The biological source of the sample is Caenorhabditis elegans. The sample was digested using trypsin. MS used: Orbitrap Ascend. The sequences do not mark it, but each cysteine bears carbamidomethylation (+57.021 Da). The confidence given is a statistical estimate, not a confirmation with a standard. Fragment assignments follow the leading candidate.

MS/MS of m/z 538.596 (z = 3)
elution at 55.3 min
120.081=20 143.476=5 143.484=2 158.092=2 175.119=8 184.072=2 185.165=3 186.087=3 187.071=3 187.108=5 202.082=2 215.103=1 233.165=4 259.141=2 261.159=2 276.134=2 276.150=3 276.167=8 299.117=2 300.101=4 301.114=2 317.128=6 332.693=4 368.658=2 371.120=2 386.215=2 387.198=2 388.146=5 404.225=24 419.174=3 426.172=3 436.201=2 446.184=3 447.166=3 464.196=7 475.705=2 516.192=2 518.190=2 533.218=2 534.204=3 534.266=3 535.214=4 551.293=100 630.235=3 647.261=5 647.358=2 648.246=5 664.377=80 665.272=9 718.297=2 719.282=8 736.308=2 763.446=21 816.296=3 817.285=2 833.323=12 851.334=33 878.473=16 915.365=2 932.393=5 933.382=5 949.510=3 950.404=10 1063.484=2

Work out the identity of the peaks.
175.12 y1 +R
276.17 y2 +T
404.23 y3 +Q
551.29 y4 +F
276.15 y4++
664.38 y5 +L
332.69 y5++
763.45 y6 +V
878.47 y7 +D
949.51 y8 +A
186.09 b2 +QG
317.13 b3 +M
464.20 b4 +F
665.27 b6 +SN
736.31 b7 +A
851.33 b8 +D
950.40 b9 +V
1063.48 b10 +L
259.14 y2-NH3
386.22 y3-H2O
387.20 y3-NH3
534.27 y4-NH3
299.12 b3-H2O
300.10 b3-NH3
446.18 b4-H2O
447.17 b4-NH3
533.22 b5-H2O
534.20 b5-NH3
647.26 b6-H2O
648.25 b6-NH3
718.30 b7-H2O
719.28 b7-NH3
833.32 b8-H2O
932.39 b9-H2O
933.38 b9-NH3
158.09 a2
436.20 a4
184.07 int(SN-H2O)
187.07 int(AD)
187.11 int(DV-CO)
202.08 int(SN)
215.10 int(DV)
233.17 int(LF-CO)
261.16 int(LF)
276.13 int(FQ)
301.11 int(NAD)
388.15 int(SNAD)
120.08 immonium F

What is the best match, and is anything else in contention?
QGMFSNADVLFQTR (99%)

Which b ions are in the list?
b2, b3, b4, b6, b7, b8, b9 and b10.

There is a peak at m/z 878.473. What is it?
Assignment for m/z 878.473: y7, i.e. the last 7 residues (DVLFQTR), charge 1+.

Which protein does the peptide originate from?
Mitotic chromosome and X-chromosome-associated protein mix-1 (mix-1, Q09591), residues 1162 to 1175.

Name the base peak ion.
m/z 551.293 = y4; the last 4 residues (FQTR), charge 1+.